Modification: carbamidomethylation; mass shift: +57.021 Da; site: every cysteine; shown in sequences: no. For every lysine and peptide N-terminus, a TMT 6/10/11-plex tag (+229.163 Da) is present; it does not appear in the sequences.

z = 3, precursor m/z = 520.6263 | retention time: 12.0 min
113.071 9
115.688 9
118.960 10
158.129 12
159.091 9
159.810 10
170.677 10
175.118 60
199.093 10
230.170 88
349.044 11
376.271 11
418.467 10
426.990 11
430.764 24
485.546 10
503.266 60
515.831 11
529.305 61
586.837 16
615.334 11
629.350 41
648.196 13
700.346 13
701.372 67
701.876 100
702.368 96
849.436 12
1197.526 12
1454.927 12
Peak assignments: y1 = 175.12 | y6 = 700.35 | y7^2+ = 529.31 | y9^2+ = 615.33 | b3 = 503.27 | b4^2+ = 430.76 | b8^2+ = 629.35 | immonium W = 159.09 | tag ion = 230.17
Suggested sequence: TGDKPGWGQR
Est. probability: 98%
Mods: only the fixed ones | Explained intensity: 44% | Precursor neutral mass: 1558.857 Da

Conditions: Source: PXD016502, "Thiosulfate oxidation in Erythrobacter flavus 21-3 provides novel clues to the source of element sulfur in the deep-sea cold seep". Organism(s): Qipengyuania flava. The sample: strain: 21-3; genome: CP032228; material: cells; genotype: wild type; medium: 2216E marine broth in artificial seawater. The proteins underwent trypsin digestion. Instrument: Q Exactive Plus; fragmentation: HCD.